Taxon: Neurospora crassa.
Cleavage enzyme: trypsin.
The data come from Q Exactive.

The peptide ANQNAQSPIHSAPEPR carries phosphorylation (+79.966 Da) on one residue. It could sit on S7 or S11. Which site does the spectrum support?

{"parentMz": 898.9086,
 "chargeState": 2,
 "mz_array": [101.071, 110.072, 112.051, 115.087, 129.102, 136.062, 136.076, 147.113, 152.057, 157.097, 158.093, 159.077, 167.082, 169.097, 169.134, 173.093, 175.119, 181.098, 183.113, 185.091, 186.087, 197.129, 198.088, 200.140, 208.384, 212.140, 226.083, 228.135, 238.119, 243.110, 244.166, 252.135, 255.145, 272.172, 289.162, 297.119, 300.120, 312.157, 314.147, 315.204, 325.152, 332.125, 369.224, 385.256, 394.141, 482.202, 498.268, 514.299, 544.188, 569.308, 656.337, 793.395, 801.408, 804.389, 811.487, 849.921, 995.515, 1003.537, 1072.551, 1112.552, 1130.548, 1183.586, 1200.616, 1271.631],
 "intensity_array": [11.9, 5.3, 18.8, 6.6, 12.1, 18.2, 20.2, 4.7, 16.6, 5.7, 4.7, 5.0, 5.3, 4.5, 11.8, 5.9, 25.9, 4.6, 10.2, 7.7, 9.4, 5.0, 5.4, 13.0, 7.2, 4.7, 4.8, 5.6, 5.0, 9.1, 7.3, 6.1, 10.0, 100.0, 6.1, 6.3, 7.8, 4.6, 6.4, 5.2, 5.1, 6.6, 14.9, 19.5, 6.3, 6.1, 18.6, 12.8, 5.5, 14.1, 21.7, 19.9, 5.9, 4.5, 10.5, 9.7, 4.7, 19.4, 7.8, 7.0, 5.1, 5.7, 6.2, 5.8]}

y6 at 656.337, y7 at 793.395 and y9 at 1003.537 will fit S7 but will not fit S11. The answer is S7, corresponding to ANQNAQS(+79.97)PIHSAPEPR.

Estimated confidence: 0.99
Peaks accounted for: 101.071 immonium Q, 110.072 immonium H, 158.093 a2, 159.077 int SA, 169.097 int AP, 175.119 y1, 186.087 b2, 243.110 int NQ, 255.145 y2-NH3, 272.172 y2, 297.119 b3-NH3, 314.147 b3, 482.202 b5-NH3, 498.268 y4, 569.308 y5, 656.337 y6, 793.395 y7, 849.921 precursor-H3PO4(2+), 1003.537 y9, 1072.551 y10-H3PO4, 1200.616 y11-H3PO4